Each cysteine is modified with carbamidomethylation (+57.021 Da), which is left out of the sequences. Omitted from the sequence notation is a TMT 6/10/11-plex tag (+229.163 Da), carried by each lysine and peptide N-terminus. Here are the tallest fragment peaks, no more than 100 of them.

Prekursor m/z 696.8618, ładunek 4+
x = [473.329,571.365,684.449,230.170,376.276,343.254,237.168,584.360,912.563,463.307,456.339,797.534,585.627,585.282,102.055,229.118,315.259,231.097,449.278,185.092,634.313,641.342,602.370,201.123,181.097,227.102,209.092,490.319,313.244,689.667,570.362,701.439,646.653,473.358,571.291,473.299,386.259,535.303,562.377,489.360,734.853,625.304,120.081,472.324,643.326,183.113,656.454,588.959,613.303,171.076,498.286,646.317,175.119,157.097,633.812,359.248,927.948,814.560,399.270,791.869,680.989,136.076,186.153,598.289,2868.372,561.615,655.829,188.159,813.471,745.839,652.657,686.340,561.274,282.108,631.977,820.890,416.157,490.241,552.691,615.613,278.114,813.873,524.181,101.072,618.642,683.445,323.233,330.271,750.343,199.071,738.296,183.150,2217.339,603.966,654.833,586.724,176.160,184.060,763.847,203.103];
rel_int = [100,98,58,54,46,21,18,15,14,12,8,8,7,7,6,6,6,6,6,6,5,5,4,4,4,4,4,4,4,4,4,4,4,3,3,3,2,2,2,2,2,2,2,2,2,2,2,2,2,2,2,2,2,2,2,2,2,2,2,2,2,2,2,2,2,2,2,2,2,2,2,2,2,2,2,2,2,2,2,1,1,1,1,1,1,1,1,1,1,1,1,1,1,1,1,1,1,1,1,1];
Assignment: IIDIIDTTGSGDVNTATEVEPK plus a calcium ion in place of two protons (+37.947 Da), site not determined (prob. 0.90)
Annotated peaks:
Imm-E 102.055
TT-H2O internal 185.092
ID-CO internal 201.123
TT internal 203.103
EP-H2O internal 209.092
EP internal 227.102
ID internal 229.118
cleaved tag 230.170
y2^2 237.168
a1 315.259
b1 343.254
y1-NH3 359.248
y1 376.276
b2 456.339
y2 473.329
b3 571.365
y3-H2O 584.360
y3 602.370
a4 656.454
b4 684.449
y4 701.439
b5 797.534
b6 912.563

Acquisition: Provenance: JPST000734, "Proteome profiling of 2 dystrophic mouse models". Derived from Mus musculus. Sample conditions: strain: C57BL/6 background; material: tibialis anterior muscle; health: mixed: healthy and Duchenne muscular dystrophy models; time: 16 weeks of age; multiplexed genotypes: wild type, mdx, mdx52 (3 mice each); fraction: IEF fraction 05. Protease used: trypsin. The instrument was Q Exactive, and the fragmentation method was HCD.